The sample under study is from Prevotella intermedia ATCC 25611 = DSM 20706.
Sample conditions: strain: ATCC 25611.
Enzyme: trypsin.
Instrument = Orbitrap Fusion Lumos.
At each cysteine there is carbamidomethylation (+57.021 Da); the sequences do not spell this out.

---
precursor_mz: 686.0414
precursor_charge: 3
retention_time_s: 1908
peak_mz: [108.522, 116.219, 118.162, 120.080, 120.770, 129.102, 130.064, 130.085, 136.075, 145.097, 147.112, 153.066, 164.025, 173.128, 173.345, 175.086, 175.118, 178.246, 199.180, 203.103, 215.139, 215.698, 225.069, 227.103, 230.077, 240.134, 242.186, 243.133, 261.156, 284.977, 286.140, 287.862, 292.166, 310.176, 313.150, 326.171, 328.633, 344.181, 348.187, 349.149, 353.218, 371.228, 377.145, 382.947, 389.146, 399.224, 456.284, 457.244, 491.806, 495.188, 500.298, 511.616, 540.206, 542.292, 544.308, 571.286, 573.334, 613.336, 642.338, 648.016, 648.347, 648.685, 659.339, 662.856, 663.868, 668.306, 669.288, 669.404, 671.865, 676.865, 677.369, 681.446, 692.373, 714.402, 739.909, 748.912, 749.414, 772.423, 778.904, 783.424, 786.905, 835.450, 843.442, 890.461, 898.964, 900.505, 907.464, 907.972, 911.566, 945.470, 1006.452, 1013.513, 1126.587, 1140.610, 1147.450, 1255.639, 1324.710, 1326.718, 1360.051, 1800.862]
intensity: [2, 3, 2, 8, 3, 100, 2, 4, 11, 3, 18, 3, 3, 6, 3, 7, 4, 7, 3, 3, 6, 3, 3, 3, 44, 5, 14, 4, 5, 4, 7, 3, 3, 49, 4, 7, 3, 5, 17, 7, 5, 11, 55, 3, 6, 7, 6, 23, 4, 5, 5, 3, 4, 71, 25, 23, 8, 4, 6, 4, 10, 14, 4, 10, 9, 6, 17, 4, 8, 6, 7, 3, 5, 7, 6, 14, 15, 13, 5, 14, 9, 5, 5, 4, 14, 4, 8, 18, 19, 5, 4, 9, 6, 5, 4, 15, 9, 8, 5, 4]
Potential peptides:
- IKELTEP[Oxidation]ETVKLDPVSNK | moderate, 70%
Observed mass: 2055.102 Da
Fragment annotation: 147.112 [y1 +K], 261.156 [y2 +N], 348.187 [y3 +S], 544.308 [y5 +PV], 659.339 [y6 +D], 772.423 [y7 +L], 900.505 [y8 +K], 500.298 [y9++ +V], 671.865 [y12++ +P[Oxidation]ET], 786.905 [y14++ +TE], 843.442 [y15++ +L], 907.972 [y16++ +E], 648.347 [y17+++ +K], 242.186 [b2 +IK], 371.228 [b3 +E], 714.402 [b6 +LTE], 129.102 [y1-H2O], 130.085 [y1-NH3], 1324.710 [y12-H2O], 662.856 [y12-H2O++], 898.964 [y16-H2O++], 353.218 [b3-H2O], 326.171 [internal LDP], 344.181 [internal ELT], 456.284 [internal VKLD], 648.685 [y17+++ 13C]